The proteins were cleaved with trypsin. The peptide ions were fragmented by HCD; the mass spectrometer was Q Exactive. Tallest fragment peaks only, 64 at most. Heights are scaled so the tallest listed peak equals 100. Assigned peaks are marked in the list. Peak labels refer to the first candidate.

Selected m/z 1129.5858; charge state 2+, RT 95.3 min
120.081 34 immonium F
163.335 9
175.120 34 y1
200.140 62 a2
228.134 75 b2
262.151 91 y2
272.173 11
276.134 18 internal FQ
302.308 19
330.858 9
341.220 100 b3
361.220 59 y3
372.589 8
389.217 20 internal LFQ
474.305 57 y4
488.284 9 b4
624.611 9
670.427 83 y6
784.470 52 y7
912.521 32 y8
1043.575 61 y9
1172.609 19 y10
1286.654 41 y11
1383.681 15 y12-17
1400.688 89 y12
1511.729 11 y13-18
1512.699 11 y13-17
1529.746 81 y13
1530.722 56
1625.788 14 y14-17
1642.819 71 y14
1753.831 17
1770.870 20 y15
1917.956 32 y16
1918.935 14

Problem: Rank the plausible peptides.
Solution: {"NLLFQLENNEMQNPVLVSR": 0.99}